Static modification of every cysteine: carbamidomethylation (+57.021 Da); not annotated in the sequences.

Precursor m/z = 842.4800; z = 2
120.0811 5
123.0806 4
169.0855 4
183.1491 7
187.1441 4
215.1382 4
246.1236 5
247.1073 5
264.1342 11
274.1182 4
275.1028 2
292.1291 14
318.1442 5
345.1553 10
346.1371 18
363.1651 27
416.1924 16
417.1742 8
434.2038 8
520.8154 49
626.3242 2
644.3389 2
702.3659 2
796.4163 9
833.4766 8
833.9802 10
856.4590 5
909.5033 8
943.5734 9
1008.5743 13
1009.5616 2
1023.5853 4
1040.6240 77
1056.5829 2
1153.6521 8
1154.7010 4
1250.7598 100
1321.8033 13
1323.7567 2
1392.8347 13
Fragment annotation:
1250.7598 → y12
1040.6240 → y10
520.8154 → y10^2
363.1651 → b3
346.1371 → b3-NH3
416.1924 → b4-H2O
292.1291 → b2
1321.8033 → y13
1392.8347 → y14
264.1342 → a2
345.1553 → b3-H2O
833.9802 → precursor-H2O^2 13C
943.5734 → y9
417.1742 → b4-NH3
833.4766 → precursor-H2O^2
434.2038 → b4
120.0811 → Imm-F
274.1182 → b2-H2O
626.3242 → b6-H2O
644.3389 → b6
275.1028 → b2-NH3
Proposed peptide: QYAAPLPPAVFLGLAR
Reliability: 0.90
Lower-ranked matches: n/a
Precursor mass error: -3.2 ppm
Bond coverage: 5 of 15
From protein: Farnesyl pyrophosphate synthase (FDPS, P14324)
Protein positions: 397-412
Neutral mass: 1682.945 Da
Residues whose order the peaks leave open: Q1-Y2, P5-L6, P8-R16

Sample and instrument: organism=Homo sapiens. Note that fragmentation was by HCD.